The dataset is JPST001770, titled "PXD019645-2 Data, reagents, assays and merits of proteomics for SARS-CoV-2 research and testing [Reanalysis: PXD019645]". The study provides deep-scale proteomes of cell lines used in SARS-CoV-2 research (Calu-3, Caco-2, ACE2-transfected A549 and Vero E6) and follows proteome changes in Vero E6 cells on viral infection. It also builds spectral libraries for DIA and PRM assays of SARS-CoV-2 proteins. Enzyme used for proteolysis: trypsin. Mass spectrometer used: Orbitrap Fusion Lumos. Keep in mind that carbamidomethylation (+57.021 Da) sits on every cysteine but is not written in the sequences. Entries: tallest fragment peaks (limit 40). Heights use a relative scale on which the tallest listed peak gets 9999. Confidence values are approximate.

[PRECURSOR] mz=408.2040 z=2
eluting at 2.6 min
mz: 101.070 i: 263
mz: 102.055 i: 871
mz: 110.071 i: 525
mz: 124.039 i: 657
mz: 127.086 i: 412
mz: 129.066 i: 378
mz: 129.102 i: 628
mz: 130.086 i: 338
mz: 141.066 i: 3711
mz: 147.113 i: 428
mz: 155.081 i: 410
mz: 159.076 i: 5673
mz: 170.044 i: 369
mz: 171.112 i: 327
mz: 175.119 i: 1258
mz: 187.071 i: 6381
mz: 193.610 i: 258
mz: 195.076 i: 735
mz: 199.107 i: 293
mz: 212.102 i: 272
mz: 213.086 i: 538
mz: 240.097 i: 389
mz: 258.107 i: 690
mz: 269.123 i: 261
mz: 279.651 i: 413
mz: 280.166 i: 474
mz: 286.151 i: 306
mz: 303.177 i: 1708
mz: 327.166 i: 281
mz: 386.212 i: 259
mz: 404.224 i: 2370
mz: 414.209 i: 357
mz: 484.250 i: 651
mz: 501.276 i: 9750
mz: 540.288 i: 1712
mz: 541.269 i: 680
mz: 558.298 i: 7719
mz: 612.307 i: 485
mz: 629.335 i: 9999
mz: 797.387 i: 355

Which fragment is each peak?
175.12 is y1, 303.18 is y3, 404.22 is y4, 501.28 is y5, 558.30 is y6, 279.65 is y6 2+, 629.34 is y7, 187.07 is b2, 258.11 is b3, 286.15 is y3-NH3, 386.21 is y4-H2O, 193.61 is y4-H2O 2+, 484.25 is y5-NH3, 540.29 is y6-H2O, 541.27 is y6-NH3, 612.31 is y7-NH3, 240.10 is b3-H2O, 159.08 is a2, 101.07 is int AG-CO, 127.09 is int GP-CO, 129.07 is int AG, 155.08 is int GP, 171.11 is int PT-CO, 199.11 is int PT, 327.17 is int AGPT, 102.06 is immonium E

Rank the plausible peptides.
GEAGPTGAR - 99%

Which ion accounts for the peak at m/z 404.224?
The peak at m/z 404.224 is assigned to y4, which represents the last 4 residues (TGAR), charge 1+.

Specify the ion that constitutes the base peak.
The signal at m/z 629.335 is annotated y7: the last 7 residues (AGPTGAR), charge 1+.

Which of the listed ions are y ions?
y1, y3, y4, y5, y6 and y7.